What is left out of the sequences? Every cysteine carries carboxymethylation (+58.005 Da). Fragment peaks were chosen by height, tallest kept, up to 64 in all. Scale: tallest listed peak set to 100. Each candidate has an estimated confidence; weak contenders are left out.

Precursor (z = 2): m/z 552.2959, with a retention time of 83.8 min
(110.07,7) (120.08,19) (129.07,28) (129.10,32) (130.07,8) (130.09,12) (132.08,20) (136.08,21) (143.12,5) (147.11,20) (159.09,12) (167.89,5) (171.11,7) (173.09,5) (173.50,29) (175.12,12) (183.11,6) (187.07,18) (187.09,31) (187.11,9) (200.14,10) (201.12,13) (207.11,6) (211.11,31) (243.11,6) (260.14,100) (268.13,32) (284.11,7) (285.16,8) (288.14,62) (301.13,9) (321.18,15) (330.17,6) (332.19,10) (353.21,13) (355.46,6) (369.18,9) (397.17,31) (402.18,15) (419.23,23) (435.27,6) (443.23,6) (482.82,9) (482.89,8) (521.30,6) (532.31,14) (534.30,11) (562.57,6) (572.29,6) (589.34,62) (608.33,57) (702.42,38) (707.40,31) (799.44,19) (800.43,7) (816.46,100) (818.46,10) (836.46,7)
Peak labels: 129.10: y1-H2O, 130.09: y1-NH3, 143.12: LG-CO internal, 147.11: y1, 159.09: W immonium, 171.11: LG internal, 200.14: y2-H2O, 201.12: y2-NH3, 260.14: a2, 285.16: NLG internal, 288.14: b2, 301.13: WN internal, 332.19: y3, 402.18: b3, 419.23: y4, 532.31: y5, 589.34: y6, 702.42: y7, 799.44: y8-NH3, 816.46: y8
Likeliest peptide: TWNLGLSNAK
ID confidence: 99%
Chemical formula: C49H78N14O15
Monoisotopic mass: 1102.5771 Da
Matched intensity: 51%
Backbone bonds with an ion: 7 of 9
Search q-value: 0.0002
Protein: Cation-independent mannose-6-phosphate receptor (IGF2R, P11717)
Location: 688-697
Protein's organism: Homo sapiens
Precursor neutral mass: 1102.577 Da

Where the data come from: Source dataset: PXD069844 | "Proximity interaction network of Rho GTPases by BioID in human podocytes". Biological source: Homo sapiens. BioID proximity labelling in immortalized human podocytes with BirA-tagged RhoA, Rac1 and Cdc42 baits. Baits cover wild-type, nucleotide-free and constitutively active forms to map interactors of each nucleotide state. The sample: material: immortalized podocytes, streptavidin pulldown; treatment: BioID bait Rac1; genotype: wild type. The enzyme used for digestion was trypsin. Source instrument: Orbitrap Fusion.